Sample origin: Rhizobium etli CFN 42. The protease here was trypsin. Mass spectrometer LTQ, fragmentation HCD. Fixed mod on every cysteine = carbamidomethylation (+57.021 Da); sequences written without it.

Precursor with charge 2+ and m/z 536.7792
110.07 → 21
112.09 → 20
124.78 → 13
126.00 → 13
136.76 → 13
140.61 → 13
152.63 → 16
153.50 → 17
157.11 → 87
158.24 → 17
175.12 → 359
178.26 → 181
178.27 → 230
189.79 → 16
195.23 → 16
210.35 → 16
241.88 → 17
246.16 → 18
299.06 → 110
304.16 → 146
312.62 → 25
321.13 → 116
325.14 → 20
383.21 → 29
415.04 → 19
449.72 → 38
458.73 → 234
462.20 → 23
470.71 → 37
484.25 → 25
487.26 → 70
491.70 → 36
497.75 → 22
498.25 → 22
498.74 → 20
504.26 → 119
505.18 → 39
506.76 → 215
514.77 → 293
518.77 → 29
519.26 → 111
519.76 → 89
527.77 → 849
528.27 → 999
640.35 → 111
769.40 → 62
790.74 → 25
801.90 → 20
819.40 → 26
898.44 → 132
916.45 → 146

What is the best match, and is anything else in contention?
1) RPTEREER (firm)

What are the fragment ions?
175.12: y1+ | 304.16: y2+ | 819.40: y6+ | 916.45: y7+ | 458.73: y7++ | 484.25: b4+ | 640.35: b5+ | 769.40: b6+ | 898.44: b7+ | 449.72: b7++ | 157.11: y1-H2O+ | 527.77: prec-H2O++ | 528.27: prec-NH3++ | 112.09: imm. R-NH3

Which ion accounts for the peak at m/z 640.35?
The ion b5+ gives the peak at m/z 640.35; it corresponds to the first 5 residues (RPTER), charge 1+.

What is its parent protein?
Conjugal transfer protein I (trbI, Q2K2Q2), residues 111 to 118.

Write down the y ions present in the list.
y1, y2, y6 and y7.

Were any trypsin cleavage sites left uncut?
Missed cleavage count: 1; located after R5.